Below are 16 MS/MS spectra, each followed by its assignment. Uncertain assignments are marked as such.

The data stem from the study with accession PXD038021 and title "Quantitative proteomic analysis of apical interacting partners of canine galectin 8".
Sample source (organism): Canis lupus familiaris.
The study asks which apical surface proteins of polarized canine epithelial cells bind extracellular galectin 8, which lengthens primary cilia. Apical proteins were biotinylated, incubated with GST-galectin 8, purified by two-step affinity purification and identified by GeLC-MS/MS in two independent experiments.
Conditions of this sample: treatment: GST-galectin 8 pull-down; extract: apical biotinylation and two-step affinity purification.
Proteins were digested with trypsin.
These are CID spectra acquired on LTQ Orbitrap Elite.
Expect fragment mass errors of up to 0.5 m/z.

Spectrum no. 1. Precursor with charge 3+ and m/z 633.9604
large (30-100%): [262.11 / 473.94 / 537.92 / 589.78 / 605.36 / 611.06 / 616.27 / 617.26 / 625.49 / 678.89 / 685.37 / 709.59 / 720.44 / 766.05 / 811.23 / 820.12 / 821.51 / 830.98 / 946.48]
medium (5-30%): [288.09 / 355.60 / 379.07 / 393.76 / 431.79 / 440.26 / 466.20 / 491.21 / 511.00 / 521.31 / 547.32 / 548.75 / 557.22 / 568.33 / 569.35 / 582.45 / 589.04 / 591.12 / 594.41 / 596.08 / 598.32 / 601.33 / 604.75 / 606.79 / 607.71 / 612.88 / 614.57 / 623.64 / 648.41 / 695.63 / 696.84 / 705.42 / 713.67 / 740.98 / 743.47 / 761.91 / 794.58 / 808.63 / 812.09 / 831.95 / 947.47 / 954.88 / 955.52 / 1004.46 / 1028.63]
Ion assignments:
262.11 → y2 +SR
491.21 → y4 +ND
605.36 → y5 +N
720.44 → y6 +D
946.48 → y8 +PE
473.94 → y8(2+)
537.92 → y9(2+) +K
709.59 → y12(2+) +ETL
830.98 → y14(2+) +DQ
591.12 → b10(2+)
648.41 → b11(2+) +D
705.42 → b12(2+) +N
820.12 → b14(2+) +ND
466.20 → b4-17
594.41 → y10(2+) or b5-18
947.47 → y8 iso1
Match: [Gln->pyro-Glu]-QKDQETLKPEDNNDSR (prob. 99%)
Mods: cyclisation to pyroglutamate on the N-terminus; Formula: C76H122N24O33; Mass error: -0.7 ppm

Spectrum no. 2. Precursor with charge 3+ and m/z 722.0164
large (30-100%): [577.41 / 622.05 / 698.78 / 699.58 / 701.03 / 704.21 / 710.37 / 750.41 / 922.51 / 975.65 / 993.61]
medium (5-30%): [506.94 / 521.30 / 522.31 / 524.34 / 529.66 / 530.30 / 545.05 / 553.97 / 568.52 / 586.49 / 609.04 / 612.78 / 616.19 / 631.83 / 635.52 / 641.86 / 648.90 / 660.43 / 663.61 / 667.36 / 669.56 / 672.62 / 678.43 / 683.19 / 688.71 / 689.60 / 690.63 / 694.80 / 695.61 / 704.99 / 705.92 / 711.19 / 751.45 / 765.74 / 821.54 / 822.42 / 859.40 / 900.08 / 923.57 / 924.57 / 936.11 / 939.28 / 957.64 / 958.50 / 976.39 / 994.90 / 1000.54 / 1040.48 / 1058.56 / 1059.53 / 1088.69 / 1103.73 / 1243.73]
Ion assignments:
522.31 → y4
635.52 → y5 +L
750.41 → y6 +D
821.54 → y7 +A
922.51 → y8 +T
993.61 → y9 +A
553.97 → y10(2+) +L
704.21 → y13(2+) +AQT
1058.56 → b10
586.49 → b11(2+) +L
622.05 → b12(2+) +A
672.62 → b13(2+) +T
936.11 → b18(2+)
1040.48 → b10-18
577.41 → b11-18(2+)
698.78 → b14-18(2+)
751.45 → y6 iso1
822.42 → y7 iso1
923.57 → y8 iso1
1059.53 → b10 iso1
Match: VPTDESEAQTLATADLDLM[Oxidation]K (prob. 90%)
Mods: oxidation on M19; Formula: C90H150N22O37S; Mass error: +1.0 ppm; Species: Canis lupus

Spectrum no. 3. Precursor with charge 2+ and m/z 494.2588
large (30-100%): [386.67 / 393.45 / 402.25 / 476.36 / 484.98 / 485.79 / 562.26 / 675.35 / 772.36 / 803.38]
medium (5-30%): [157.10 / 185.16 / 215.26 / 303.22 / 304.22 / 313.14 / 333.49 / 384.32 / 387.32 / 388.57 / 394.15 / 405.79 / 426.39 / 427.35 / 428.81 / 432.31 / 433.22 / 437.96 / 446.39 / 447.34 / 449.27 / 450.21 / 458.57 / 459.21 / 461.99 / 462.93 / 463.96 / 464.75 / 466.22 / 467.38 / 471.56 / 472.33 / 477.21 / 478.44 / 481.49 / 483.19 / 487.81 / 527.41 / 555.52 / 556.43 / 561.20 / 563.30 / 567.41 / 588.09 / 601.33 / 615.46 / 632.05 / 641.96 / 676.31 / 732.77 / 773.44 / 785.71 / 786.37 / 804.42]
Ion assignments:
304.22 → y2 +ER
433.22 → y3 +E
562.26 → y4 +E
675.35 → y5 +L
803.38 → y6 +Q
402.25 → y6(2+)
185.16 → b2 +AL
313.14 → b3 +Q
426.39 → b4 +L
786.37 → y6-17
157.10 → y1-18 or a2
484.98 → p-18(2+)
427.35 → b4 iso1
563.30 → y4 iso1
676.31 → y5 iso1
804.42 → y6 iso1
Match: ALQLEEER (prob. 85%)
Mods: none; Formula: C41H70N12O16; Mass error: -0.2 ppm

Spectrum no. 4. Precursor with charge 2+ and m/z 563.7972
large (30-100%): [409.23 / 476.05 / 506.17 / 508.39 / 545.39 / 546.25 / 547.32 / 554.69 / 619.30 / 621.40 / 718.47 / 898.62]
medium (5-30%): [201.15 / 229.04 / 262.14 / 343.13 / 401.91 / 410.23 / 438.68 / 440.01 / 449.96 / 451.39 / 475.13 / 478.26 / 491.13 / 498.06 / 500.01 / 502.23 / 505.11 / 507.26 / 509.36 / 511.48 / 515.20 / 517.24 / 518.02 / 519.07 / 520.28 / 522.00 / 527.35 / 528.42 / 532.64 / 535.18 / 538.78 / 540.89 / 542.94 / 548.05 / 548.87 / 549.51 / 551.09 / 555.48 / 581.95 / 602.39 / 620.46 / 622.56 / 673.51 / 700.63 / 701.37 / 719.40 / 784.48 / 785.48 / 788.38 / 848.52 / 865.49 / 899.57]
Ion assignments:
262.14 → y2 +SR
409.23 → y3 +F
508.39 → y4 +V
621.40 → y5 +L
784.48 → y6 +Y
898.62 → y7 +N
449.96 → y7(2+)
229.04 → b2 +DL
343.13 → b3 +N
506.17 → b4 +Y
619.30 → b5 +L
718.47 → b6 +V
865.49 → b7 +F
602.39 → b5-17
701.37 → b6-17
848.52 → b7-17
201.15 → a2
554.69 → p-18(2+)
410.23 → y3 iso1
507.26 → b4 iso1
509.36 → y4 iso1
620.46 → b5 iso1
622.56 → y5 iso1
719.40 → b6 iso1
785.48 → y6 iso1
899.57 → y7 iso1
Match: DLNYLVFSR (prob. 99%)
Mods: none; Formula: C52H79N13O15; Mass error: -1.8 ppm

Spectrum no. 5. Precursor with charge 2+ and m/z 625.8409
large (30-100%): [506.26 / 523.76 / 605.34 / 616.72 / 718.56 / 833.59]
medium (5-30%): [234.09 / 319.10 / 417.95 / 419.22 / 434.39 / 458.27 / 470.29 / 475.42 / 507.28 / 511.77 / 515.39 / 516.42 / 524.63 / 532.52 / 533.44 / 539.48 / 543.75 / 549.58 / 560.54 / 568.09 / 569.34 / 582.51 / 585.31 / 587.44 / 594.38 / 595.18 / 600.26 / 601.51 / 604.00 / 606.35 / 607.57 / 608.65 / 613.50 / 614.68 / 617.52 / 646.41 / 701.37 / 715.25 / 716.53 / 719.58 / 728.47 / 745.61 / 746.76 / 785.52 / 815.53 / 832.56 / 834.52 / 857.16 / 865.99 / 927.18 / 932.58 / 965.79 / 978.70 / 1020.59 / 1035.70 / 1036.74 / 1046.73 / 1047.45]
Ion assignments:
234.09 → y2 +SK
419.22 → y4 +GK
506.26 → y5 +S
605.34 → y6 +V
718.56 → y7 +L
833.59 → y8 +D
932.58 → y9 +V
1046.73 → y10 +N
523.76 → y10(2+)
319.10 → b3 +GFN
533.44 → b5 +VD
646.41 → b6 +L
745.61 → b7 +V
832.56 → b8 +S
587.44 → y6-18
701.37 → y7-17
728.47 → b7-17
815.53 → b8-17 or y8-18
616.72 → p-18(2+)
606.35 → y6 iso1
719.58 → y7 iso1
746.76 → b7 iso1
834.52 → y8 iso1
Match: GFNVDLVSGKSK (prob. 99%)
Mods: none; Formula: C55H91N15O18; Mass error: +0.5 ppm

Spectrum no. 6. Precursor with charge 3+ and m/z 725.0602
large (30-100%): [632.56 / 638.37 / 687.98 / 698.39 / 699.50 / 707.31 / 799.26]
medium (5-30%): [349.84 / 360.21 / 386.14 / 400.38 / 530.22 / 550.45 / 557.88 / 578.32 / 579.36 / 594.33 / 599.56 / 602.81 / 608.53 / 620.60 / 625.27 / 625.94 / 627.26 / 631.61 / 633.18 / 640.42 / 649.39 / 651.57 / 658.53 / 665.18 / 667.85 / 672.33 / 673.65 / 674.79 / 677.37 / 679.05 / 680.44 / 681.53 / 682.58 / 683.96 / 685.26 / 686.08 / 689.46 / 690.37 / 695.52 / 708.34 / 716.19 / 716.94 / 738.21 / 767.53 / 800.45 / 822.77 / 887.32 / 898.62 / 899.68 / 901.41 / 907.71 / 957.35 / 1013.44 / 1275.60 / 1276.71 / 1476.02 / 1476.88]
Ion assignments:
360.21 → y3 +VNK
530.22 → y5 +GI
698.39 → y7 +PA
349.84 → y7(2+)
799.26 → y8 +T
400.38 → y8(2+)
1013.44 → y21(2+)
677.37 → b6
602.81 → b12(2+)
1275.60 → b13 +A
638.37 → b13(2+)
687.98 → b14(2+) +V
907.71 → b19(2+)
680.44 → y7-18
679.05 → b14-18(2+)
649.39 → a6
578.32 → b5 or y12(2+)
898.62 → y9 or b19-18(2+)
957.35 → b20(2+) or y20(2+)
699.50 → y7 iso1
800.45 → y8 iso1
1276.71 → b13 iso1
Match: FLPGYVGGVQEGAVTPAGIVNK (prob. 90%)
Mods: none; Formula: C100H157N25O29; Mass error: +0.4 ppm; Species: Canis lupus

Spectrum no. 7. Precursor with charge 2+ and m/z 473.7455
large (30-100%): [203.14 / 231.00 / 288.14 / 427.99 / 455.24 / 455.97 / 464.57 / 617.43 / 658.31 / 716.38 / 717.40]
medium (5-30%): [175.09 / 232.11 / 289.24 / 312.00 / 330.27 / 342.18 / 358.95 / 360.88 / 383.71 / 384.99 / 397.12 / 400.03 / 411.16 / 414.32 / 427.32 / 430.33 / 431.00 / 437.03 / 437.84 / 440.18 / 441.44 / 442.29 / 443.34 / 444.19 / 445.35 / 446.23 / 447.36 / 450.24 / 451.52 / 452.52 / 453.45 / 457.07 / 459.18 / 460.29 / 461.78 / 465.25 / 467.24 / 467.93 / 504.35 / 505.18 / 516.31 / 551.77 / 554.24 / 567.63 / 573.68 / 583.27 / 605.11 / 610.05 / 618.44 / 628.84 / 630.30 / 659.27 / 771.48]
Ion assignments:
175.09 → y1 +R
288.14 → y2 +I
617.43 → y5 +EEA
716.38 → y6 +V
358.95 → y6(2+)
231.00 → b2 +TE
330.27 → b3 +V
459.18 → b4 +E
342.18 → y3-17
203.14 → a2
464.57 → p-18(2+)
618.44 → y5 iso1
717.40 → y6 iso1
Match: TEVEEAIR (prob. 99%)
Mods: none; Formula: C39H67N11O16; Mass error: -0.3 ppm

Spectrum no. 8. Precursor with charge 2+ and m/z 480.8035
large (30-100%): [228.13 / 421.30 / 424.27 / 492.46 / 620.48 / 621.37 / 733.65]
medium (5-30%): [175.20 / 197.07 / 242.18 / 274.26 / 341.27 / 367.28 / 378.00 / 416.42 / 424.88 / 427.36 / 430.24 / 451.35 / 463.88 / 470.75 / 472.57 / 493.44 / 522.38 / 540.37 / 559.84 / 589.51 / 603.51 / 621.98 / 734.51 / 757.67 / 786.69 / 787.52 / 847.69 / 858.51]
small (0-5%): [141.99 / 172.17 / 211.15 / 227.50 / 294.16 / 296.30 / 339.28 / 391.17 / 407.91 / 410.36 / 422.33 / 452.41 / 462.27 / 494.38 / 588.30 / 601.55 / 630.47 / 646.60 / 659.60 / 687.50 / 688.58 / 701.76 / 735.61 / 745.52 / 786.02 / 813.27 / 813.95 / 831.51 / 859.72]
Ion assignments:
175.20 → y1 +R
274.26 → y2 +V
421.30 → y3 +F
492.46 → y4 +A
620.48 → y5 +K
733.65 → y6 +I
367.28 → y6(2+)
847.69 → y7 +N
424.27 → y7(2+)
228.13 → b2 +LN
341.27 → b3 +I
540.37 → b5 +KA
687.50 → b6 +F
786.69 → b7 +V
603.51 → y5-17
211.15 → b2-17
451.35 → b4-18
522.38 → b5-18
422.33 → y3 iso1
493.44 → y4 iso1
621.37 → y5 iso1
734.51 → y6 iso1
Match: LNIKAFVR (prob. 99%)
Mods: none; Formula: C45H77N13O10; Mass error: +0.8 ppm

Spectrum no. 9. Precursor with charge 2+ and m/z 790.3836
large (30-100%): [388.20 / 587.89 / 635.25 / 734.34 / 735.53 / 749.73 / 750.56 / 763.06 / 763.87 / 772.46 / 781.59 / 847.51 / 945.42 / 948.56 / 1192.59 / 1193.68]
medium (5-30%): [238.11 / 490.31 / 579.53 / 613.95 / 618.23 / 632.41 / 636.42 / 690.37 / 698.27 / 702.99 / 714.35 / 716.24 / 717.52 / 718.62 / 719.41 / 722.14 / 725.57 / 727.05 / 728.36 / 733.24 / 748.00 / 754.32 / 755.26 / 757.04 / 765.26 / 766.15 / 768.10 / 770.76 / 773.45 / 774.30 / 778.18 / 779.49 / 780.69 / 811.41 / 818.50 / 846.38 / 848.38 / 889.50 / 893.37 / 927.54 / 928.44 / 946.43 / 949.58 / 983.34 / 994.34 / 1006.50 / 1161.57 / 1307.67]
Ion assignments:
635.25 → y6
734.34 → y7 +V
847.51 → y8 +I
948.56 → y9 +T
1192.59 → y11 +PF
1307.67 → y12 +D
388.20 → b4
733.24 → b7 +PFT
846.38 → b8 +I
945.42 → b9 +V
1161.57 → b11 +SE
618.23 → y6-17
716.24 → b7-17
781.59 → p-18(2+)
636.42 → y6 iso1
848.38 → y8 iso1
946.43 → b9 iso1
949.58 → y9 iso1
1193.68 → y11 iso1
Match: TGNDPFTIVSENTGK (prob. 99%)
Mods: none; Formula: C67H106N18O26; Mass error: +0.1 ppm

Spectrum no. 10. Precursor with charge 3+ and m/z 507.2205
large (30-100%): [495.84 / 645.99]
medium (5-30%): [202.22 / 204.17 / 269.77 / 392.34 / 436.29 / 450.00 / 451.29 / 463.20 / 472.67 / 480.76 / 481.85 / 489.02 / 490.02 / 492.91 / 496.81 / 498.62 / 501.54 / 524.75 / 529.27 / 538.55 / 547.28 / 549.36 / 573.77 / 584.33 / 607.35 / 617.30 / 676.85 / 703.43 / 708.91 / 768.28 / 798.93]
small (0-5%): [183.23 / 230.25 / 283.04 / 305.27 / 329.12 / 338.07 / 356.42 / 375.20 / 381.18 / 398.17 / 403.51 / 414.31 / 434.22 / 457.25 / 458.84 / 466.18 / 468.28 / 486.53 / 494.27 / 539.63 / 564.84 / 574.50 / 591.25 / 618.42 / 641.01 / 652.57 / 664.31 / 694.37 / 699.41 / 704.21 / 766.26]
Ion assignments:
381.18 → y3 +M[Oxidation]SK
538.55 → y8(2+)
573.77 → y9(2+) +A
617.30 → y10(2+) +S
645.99 → y11(2+) +G
703.43 → y12(2+) +D
489.02 → b9(2+)
529.27 → y8-18(2+)
501.54 → p-18(3+)
Match: NDGSADRPYYM[Oxidation]SK (prob. 99%)
Mods: oxidation on M11; Formula: C63H94N18O24S; Mass error: -0.8 ppm; Species: Canis lupus

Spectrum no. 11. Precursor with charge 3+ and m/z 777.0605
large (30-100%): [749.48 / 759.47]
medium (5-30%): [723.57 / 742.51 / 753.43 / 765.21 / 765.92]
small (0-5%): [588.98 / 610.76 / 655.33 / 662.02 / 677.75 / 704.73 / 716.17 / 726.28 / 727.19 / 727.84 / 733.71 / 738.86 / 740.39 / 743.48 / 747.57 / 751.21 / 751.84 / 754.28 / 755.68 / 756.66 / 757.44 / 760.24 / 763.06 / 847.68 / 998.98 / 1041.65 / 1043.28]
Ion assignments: no assignments
Match: no confident match

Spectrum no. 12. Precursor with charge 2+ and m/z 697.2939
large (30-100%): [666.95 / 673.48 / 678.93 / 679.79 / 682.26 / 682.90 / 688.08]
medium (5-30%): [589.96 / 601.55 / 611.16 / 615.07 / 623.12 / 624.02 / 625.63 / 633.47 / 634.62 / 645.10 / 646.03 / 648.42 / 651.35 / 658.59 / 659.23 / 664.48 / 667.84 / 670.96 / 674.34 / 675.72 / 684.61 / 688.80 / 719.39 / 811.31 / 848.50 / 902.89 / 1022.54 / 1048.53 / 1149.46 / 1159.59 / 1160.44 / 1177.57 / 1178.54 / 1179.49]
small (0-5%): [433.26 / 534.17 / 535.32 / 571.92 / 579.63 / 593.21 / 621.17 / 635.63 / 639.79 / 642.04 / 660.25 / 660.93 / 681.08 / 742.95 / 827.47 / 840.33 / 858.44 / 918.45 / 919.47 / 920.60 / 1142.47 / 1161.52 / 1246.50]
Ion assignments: no assignments
Match: no confident match

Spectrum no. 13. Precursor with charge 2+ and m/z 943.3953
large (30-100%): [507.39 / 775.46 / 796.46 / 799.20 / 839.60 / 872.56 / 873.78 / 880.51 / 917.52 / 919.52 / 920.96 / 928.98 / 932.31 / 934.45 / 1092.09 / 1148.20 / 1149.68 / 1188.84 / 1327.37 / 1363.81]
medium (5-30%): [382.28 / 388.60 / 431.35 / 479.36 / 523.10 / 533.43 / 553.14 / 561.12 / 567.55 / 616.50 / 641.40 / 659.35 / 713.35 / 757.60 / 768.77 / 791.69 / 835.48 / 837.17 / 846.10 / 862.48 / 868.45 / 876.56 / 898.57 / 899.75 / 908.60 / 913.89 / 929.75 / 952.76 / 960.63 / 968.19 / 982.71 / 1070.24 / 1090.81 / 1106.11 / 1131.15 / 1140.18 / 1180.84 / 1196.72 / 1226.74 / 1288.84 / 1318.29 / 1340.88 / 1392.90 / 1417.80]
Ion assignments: no assignments
Match: unknown

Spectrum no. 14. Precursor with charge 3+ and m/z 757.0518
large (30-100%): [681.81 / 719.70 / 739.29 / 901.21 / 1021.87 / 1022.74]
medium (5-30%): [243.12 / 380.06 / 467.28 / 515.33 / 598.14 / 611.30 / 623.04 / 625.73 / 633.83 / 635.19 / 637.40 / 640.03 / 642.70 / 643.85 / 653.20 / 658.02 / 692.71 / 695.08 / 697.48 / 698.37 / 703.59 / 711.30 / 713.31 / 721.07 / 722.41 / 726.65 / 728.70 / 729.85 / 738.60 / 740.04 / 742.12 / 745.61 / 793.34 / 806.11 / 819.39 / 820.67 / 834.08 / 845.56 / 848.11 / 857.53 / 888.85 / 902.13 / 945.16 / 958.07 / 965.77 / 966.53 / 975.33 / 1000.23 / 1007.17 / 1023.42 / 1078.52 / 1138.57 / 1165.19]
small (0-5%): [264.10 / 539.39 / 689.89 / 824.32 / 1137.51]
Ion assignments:
467.28 → y3 +YER
975.33 → y7
1138.57 → y8 +Y
633.83 → y9(2+) +K
819.39 → y12(2+) +LEE
901.21 → y13(2+) +Y
965.77 → y14(2+) +E
1021.87 → y15(2+) +L
681.81 → y15(3+)
1078.52 → y16(2+) +L
719.70 → y16(3+)
745.61 → b6
845.56 → b13(2+)
Match: LLLEYLEEKYEEHLYER (prob. 99%)
Mods: none; Formula: C105H157N23O33; Mass error: +0.9 ppm; Species: Schistosoma japonicum

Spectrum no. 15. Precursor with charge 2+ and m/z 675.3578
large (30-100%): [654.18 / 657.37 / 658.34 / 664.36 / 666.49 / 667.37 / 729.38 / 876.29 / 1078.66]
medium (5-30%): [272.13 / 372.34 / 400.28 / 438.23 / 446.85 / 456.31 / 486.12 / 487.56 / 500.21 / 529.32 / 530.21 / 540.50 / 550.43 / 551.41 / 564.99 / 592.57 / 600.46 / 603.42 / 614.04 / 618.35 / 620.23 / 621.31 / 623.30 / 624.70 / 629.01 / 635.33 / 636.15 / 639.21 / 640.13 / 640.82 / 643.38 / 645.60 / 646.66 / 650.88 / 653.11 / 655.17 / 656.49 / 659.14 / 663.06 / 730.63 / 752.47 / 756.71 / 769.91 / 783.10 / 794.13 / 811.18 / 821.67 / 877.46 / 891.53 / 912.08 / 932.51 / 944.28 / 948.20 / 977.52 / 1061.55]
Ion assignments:
400.28 → y3 +QPR
529.32 → y4 +E
729.38 → y6 +SL
876.29 → y7 +F
977.52 → y8 +T
1078.66 → y9 +T
621.31 → b6
456.31 → b5-18
932.51 → b9-18
272.13 → y2 or b3
1061.55 → b10-17 or y9-17
666.49 → p-18(2+)
877.46 → y7 iso1
Match: VTATTFSLEQPR (prob. 85%)
Mods: none; Formula: C59H96N16O20; Mass error: +1.8 ppm; Species: Canis lupus

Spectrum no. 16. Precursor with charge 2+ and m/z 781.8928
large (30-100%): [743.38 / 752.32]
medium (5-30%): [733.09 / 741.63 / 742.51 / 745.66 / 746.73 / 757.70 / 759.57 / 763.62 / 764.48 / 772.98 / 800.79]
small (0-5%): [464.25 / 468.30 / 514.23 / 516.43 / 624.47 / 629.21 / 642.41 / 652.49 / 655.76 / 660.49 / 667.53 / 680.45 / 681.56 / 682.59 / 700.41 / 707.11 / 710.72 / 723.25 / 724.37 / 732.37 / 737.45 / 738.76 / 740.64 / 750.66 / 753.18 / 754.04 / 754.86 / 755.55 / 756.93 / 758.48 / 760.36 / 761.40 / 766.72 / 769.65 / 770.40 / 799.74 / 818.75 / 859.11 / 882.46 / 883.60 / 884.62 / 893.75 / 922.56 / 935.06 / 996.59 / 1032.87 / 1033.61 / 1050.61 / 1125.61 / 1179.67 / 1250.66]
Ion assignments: no assignments
Match: unknown